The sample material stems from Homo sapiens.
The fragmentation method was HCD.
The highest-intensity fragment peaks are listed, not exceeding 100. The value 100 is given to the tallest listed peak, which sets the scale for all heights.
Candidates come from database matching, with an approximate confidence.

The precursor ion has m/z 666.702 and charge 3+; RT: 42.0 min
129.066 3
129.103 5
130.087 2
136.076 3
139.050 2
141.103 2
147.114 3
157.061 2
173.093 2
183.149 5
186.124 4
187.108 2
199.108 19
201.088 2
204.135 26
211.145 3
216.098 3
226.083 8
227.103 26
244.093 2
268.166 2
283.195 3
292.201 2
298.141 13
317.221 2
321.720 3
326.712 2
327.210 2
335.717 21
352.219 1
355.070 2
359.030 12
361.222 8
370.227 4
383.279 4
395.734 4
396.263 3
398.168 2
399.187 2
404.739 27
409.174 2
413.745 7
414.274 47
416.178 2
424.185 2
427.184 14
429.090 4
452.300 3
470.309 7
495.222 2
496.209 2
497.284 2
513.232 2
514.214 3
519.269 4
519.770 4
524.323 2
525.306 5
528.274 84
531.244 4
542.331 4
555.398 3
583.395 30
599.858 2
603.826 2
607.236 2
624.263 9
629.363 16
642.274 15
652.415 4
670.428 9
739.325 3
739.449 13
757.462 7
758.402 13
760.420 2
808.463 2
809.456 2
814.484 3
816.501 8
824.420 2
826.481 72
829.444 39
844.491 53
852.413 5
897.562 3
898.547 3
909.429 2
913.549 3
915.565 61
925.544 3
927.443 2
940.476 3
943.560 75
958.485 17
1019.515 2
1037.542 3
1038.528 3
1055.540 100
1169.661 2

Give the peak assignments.
129.10	y1-H2O
130.09	y1-NH3
147.11	y1
173.09	internal EA-CO
183.15	internal PI-CO
186.12	y2-H2O
187.11	y2-NH3
199.11	internal PE-CO
201.09	internal EA
204.14	y2
211.15	internal PI
216.10	internal SQ
227.10	internal PE
268.17	internal PIG
283.20	b5-H2O^2
292.20	b5^2
298.14	internal PEA
317.22	y3
326.71	b6-H2O^2
335.72	b6^2
370.23	b7-H2O^2
383.28	b3
396.26	y4-H2O
413.75	b8-H2O^2
414.27	y4
416.18	internal AESQ
427.18	internal PEAE
452.30	b4-H2O
470.31	b4
514.21	internal PEAES
519.27	y10-H2O^2
519.77	y10-H2O^2 iso1
525.31	y5-NH3
528.27	y10^2
542.33	y5
555.40	a5
583.40	b5
629.36	y6
642.27	internal PEAESQ
652.42	b6-H2O
670.43	b6
739.45	b7-H2O
757.46	b7
758.40	y7
816.50	a8
826.48	b8-H2O
829.44	y8
844.49	b8
915.57	a9
925.54	b9-H2O
940.48	y9-H2O
943.56	b9
958.49	y9
1055.54	y10
1169.66	b11

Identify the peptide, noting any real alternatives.
RIISLSSSVPEAESQPIGK (0.99)

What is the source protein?
Protein cordon-bleu (COBL, O75128), residues 748 to 766.

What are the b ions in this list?
b3, b4, b5, b6, b7, b8, b9 and b11.

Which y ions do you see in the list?
y1, y2, y3, y4, y5, y6, y7, y8, y9 and y10.